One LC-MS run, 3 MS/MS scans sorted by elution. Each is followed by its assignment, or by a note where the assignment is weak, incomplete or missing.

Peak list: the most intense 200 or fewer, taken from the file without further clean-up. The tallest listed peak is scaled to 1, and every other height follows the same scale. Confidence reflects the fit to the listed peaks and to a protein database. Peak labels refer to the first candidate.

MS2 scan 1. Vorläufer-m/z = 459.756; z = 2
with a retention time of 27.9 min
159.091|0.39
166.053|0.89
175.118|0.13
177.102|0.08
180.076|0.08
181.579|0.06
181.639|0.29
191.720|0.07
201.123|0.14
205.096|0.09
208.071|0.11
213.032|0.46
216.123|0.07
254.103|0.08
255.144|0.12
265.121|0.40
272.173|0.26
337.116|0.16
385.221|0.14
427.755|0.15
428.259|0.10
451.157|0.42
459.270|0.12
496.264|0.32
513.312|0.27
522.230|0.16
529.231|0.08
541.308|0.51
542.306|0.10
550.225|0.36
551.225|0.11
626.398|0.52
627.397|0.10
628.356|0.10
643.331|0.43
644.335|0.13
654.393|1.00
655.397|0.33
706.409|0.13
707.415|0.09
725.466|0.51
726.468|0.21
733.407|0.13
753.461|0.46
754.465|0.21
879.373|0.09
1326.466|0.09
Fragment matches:
| m/z | ion |
|---|---|
| 654.393 | b(6) |
| 166.053 | y(1) |
| 626.398 | a(6) |
| 541.308 | b(5) |
| 725.466 | a(7) |
| 753.461 | b(7) |
| 265.121 | y(2) |
| 655.397 | b(6) M+1 |
| 513.312 | a(5) |
| 754.465 | b(7) M+1 |
| 726.468 | a(7) M+1 |
| 427.755 | precursor-CH4SO(2+) |
| 201.123 | y(2)-CH4SO |
| 385.221 | b(3) |
| 627.397 | a(6) M+1 |
| 542.306 | b(5) M+1 |
| 428.259 | precursor-CH4SO(2+) M+1 |
Top candidate: RLDGVIVM[Oxidation], secure

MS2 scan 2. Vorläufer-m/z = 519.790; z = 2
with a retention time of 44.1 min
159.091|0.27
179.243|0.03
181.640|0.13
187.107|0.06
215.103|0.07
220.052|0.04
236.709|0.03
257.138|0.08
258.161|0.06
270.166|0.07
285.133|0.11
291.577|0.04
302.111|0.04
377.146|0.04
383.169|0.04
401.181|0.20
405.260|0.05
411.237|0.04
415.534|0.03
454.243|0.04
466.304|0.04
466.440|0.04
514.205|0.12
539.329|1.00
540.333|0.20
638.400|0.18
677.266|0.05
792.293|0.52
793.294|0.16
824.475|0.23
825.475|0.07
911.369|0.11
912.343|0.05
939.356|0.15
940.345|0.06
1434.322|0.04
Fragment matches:
| m/z | ion |
|---|---|
| 539.329 | y(5) |
| 159.091 | imm W |
| 824.475 | y(7) |
| 540.333 | y(5) M+1 |
| 401.181 | b(3) |
| 638.400 | y(6) |
| 270.166 | y(5)(2+) |
| 215.103 | b(2) |
| 825.475 | y(7) M+1 |
| 187.107 | a(2) |
| 302.111 | int DW |
| 383.169 | b(3)-H2O |
Top candidate: VDWVPIGPR, favoured

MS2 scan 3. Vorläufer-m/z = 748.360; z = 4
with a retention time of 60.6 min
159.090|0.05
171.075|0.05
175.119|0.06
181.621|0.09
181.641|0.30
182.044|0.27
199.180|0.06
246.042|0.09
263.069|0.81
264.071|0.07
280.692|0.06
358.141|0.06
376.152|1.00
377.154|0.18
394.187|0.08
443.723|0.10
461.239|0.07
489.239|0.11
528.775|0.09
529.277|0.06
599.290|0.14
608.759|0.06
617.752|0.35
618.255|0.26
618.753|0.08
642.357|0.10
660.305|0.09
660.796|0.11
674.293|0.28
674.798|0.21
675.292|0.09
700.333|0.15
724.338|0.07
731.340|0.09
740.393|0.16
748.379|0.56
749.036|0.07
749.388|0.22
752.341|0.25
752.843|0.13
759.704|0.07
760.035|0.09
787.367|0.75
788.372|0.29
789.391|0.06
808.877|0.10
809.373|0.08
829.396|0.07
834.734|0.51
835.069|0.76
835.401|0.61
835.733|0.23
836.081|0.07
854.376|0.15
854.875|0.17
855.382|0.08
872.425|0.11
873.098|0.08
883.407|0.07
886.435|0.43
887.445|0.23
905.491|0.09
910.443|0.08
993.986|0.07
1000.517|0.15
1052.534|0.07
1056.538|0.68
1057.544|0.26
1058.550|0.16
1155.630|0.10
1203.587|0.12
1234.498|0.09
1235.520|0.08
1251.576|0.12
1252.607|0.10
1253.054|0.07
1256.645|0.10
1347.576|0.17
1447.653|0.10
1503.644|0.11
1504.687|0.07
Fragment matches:
| m/z | ion |
|---|---|
| 376.152 | b(3) |
| 263.069 | b(2) |
| 835.069 | y(23)(3+) M+1 |
| 787.367 | y(7) |
| 1056.538 | y(10) |
| 835.401 | y(23)(3+) M+2 |
| 834.734 | y(23)(3+) |
| 886.435 | y(8) |
| 788.372 | y(7) M+1 |
| 1057.544 | y(10) M+1 |
| 887.445 | y(8) M+1 |
| 835.733 | y(23)(3+) M+3 |
| 377.154 | b(3) M+1 |
| 1058.550 | y(10) M+2 |
| 700.333 | y(6) |
| 599.290 | y(5) |
| 1251.576 | y(23)(2+) |
| 489.239 | b(4) |
| 872.425 | y(24)(3+) |
| 443.723 | y(8)(2+) |
| 528.775 | y(10)(2+) |
| 394.187 | y(7)(2+) |
| 264.071 | b(2) M+1 |
| 461.239 | a(4) |
| 529.277 | y(10)(2+) M+1 |
| 358.141 | b(3)-H2O |
| 175.119 | y(1) |
Top candidate: DM[Oxidation]LLPEGATDHYFTDLVGLVSTSHAER, probable

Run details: The analysed material came from Saccharomyces cerevisiae. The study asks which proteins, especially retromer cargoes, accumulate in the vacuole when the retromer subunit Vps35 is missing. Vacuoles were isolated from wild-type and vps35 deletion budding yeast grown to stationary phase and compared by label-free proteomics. Sample details: strain: BY4741; material: isolated vacuoles; genotype: wild type; time: stationary phase. Peptides were generated by digestion with trypsin. Setup: Orbitrap Eclipse, HCD.